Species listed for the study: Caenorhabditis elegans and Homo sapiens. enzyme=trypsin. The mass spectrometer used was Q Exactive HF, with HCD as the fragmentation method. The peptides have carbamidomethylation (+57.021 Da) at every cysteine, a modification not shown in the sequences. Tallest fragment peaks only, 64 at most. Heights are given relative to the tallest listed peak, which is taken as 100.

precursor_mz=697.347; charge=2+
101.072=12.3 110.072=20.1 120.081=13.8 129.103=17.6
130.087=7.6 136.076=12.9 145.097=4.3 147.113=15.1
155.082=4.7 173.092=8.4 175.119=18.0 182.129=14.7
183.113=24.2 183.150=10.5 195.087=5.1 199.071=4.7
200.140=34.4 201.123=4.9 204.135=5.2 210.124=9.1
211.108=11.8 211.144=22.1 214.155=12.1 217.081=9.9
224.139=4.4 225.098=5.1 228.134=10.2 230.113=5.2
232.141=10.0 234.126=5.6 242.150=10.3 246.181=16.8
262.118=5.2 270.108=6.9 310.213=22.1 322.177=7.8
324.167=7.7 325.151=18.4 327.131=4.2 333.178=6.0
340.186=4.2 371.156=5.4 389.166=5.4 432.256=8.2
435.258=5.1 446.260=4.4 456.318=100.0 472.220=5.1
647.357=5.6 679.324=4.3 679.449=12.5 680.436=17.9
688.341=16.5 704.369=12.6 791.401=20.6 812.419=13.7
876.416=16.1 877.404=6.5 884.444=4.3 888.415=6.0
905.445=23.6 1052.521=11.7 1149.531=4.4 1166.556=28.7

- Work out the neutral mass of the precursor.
  By the relation M = (m/z − 1.00728) × 2, M is 1392.679 Da.

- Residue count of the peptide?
  Residues: 13.

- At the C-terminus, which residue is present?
  Arginine (R)

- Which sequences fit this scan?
  QVNFNSGSQSLGR - confident

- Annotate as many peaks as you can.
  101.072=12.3[a1] 110.072=20.1[unassigned] 120.081=13.8[F immonium] 129.103=17.6[unassigned]
130.087=7.6[unassigned] 136.076=12.9[unassigned] 145.097=4.3[unassigned] 147.113=15.1[unassigned]
155.082=4.7[unassigned] 173.092=8.4[unassigned] 175.119=18.0[y1] 182.129=14.7[unassigned]
183.113=24.2[unassigned] 183.150=10.5[unassigned] 195.087=5.1[unassigned] 199.071=4.7[unassigned]
200.140=34.4[a2] 201.123=4.9[unassigned] 204.135=5.2[unassigned] 210.124=9.1[b2-H2O]
211.108=11.8[b2-NH3] 211.144=22.1[unassigned] 214.155=12.1[unassigned] 217.081=9.9[unassigned]
224.139=4.4[unassigned] 225.098=5.1[unassigned] 228.134=10.2[b2] 230.113=5.2[unassigned]
232.141=10.0[y2] 234.126=5.6[unassigned] 242.150=10.3[unassigned] 246.181=16.8[unassigned]
262.118=5.2[unassigned] 270.108=6.9[unassigned] 310.213=22.1[unassigned] 322.177=7.8[unassigned]
324.167=7.7[b3-H2O] 325.151=18.4[b3-NH3] 327.131=4.2[unassigned] 333.178=6.0[unassigned]
340.186=4.2[unassigned] 371.156=5.4[unassigned] 389.166=5.4[unassigned] 432.256=8.2[y4]
435.258=5.1[unassigned] 446.260=4.4[unassigned] 456.318=100.0[unassigned] 472.220=5.1[b4-NH3]
647.357=5.6[unassigned] 679.324=4.3[unassigned] 679.449=12.5[unassigned] 680.436=17.9[unassigned]
688.341=16.5[parent-H2O 2+] 704.369=12.6[y7] 791.401=20.6[y8] 812.419=13.7[unassigned]
876.416=16.1[unassigned] 877.404=6.5[unassigned] 884.444=4.3[unassigned] 888.415=6.0[y9-NH3]
905.445=23.6[y9] 1052.521=11.7[y10] 1149.531=4.4[y11-NH3] 1166.556=28.7[y11]